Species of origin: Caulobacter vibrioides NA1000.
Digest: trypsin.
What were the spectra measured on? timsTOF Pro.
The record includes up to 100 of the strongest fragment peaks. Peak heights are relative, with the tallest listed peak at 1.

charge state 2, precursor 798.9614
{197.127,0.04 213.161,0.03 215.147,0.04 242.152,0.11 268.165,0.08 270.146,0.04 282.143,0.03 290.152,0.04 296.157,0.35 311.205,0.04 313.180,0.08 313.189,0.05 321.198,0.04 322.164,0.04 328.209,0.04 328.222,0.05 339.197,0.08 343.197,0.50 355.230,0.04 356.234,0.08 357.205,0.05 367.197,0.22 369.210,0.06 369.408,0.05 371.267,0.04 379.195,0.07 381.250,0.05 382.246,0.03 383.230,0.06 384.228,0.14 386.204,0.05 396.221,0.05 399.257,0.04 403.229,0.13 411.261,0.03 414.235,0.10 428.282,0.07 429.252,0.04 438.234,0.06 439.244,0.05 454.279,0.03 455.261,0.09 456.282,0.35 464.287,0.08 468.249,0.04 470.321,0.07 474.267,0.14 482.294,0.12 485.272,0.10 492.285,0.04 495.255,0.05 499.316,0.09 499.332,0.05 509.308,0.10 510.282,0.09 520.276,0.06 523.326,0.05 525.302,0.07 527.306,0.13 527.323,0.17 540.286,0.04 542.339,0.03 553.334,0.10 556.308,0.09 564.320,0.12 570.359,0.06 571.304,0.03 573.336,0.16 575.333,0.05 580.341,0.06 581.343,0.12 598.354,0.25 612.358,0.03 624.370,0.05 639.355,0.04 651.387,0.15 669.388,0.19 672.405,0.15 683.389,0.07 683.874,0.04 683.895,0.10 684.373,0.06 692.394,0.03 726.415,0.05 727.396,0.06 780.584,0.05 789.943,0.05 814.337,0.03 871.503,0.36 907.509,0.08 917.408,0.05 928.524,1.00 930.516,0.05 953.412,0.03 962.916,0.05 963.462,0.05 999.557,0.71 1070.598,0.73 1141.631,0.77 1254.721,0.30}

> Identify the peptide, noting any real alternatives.
#1 TLQLAAAGAQVVALDR: 99%

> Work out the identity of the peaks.
mz,ion
197.127,b2-H2O
242.152,int. LQ
313.189,int. QLA
343.197,b3
386.204,y3-NH3
403.229,y3
456.282,b4
474.267,y4
509.308,b5-H2O
527.323,b5
556.308,y5-NH3
570.359,a6
573.336,y5
580.341,b6-H2O
598.354,b6
651.387,b7-H2O
669.388,b7
672.405,y6
683.389,y14-NH3 2+
683.895,y14-NH3 2+ M+1
726.415,b8
789.943,precursor-H2O 2+
871.503,y8
907.509,b10-H2O
928.524,y9
999.557,y10
1070.598,y11
1141.631,y12
1254.721,y13

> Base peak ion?
Peak m/z 928.524 -> y9: the last 9 residues (GAQVVALDR), charge 1+.

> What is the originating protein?
16S rRNA m5C methyltransferase RsmB (rsmB, A0A0H3C582), residues 251 to 266.